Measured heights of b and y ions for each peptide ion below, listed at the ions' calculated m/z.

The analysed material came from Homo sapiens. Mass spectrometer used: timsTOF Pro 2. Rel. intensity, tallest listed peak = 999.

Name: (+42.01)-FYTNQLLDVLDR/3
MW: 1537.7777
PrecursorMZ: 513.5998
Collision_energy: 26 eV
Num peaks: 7
290.15 307 y2
403.23 999 y3
422.25 973 y7(2+)
454.20 794 b3
502.30 461 y4
730.41 166 y6
843.49 346 y7

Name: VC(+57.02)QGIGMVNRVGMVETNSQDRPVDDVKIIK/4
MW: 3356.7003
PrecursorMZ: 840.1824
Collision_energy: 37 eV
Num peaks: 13
260.11 284 b2
388.16 148 b3
445.19 839 b4
558.28 740 b10(2+)
600.44 284 y5
615.29 814 b6
636.32 259 b12(2+)
715.47 407 y6
815.90 999 b15(2+)
845.40 123 b8
928.99 259 y16(2+)
1044.04 592 y18(2+)
1072.55 518 y19(2+)

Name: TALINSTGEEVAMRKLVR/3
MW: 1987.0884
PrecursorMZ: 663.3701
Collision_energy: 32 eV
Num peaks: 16
286.18 326 b3
399.26 114 b4
486.81 203 y8(2+)
513.30 109 b5
515.37 386 y4
551.33 267 y9(2+)
600.34 183 b6
644.36 272 y11(2+)
694.89 247 y12(2+)
738.40 307 y13(2+)
758.40 114 b8
795.43 999 y14(2+)
801.42 262 b15(2+)
851.97 292 y15(2+)
857.96 104 b16(2+)
908.51 213 y16(2+)

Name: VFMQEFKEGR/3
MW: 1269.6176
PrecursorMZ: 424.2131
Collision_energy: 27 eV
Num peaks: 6
361.18 938 y3
447.23 333 y7(2+)
489.28 703 y4
636.35 629 y5
765.39 654 y6
893.45 999 y7

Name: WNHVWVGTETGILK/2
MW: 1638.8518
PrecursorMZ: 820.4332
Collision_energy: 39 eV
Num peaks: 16
301.13 465 b2
373.28 318 y3
430.30 272 y4
438.19 999 b3
531.35 340 y5
537.26 670 b4
723.34 340 b5
761.44 125 y7
818.46 772 y8
822.40 386 b6
917.53 125 y9
1103.61 795 y10
1109.52 125 b9
1202.68 125 y11
1267.59 159 b11
1339.74 295 y12

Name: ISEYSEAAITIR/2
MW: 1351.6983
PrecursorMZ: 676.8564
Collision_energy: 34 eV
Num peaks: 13
288.20 336 y2
330.17 93 b3
389.25 570 y3
493.23 224 b4
502.33 373 y4
573.37 896 y5
644.41 999 y6
773.45 430 y7
851.38 290 b8
860.48 644 y8
1023.55 635 y9
1152.59 112 y10
1239.62 131 y11